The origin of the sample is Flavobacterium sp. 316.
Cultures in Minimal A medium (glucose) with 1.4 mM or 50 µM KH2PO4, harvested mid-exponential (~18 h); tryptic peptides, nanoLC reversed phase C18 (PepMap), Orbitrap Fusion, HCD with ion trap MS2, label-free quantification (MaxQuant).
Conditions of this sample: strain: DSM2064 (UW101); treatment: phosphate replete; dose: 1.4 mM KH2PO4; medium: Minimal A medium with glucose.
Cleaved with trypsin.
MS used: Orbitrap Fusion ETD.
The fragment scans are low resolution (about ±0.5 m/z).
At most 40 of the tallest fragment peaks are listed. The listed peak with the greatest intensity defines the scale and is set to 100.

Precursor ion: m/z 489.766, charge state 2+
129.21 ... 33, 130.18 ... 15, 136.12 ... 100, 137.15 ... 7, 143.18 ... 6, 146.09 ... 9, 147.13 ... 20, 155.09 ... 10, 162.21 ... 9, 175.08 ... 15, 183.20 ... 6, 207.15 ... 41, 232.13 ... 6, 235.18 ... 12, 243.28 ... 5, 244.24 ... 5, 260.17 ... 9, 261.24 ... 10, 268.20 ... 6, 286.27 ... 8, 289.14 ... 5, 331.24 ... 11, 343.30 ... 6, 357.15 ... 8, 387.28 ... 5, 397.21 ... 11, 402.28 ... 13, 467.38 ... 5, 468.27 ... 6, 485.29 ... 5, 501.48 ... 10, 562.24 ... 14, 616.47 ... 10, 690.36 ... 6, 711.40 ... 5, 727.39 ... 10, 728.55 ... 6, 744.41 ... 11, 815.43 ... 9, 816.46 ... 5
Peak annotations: 147.13 (y(1)), 260.17 (y(2)), 331.24 (y(3)), 402.28 (y(4)), 501.48 (y(5)), 616.47 (y(6)), 744.41 (y(7)), 815.43 (y(8)), 235.18 (b(2)), 129.21 (y(1)-H2O), 243.28 (y(2)-NH3), 727.39 (y(7)-NH3), 207.15 (a(2)), 728.55 (y(7)-NH3 iso1), 816.46 (y(8) iso1)
Sequence: YAQDVAALK (firm, 99%)
Formula: C44H71N11O14
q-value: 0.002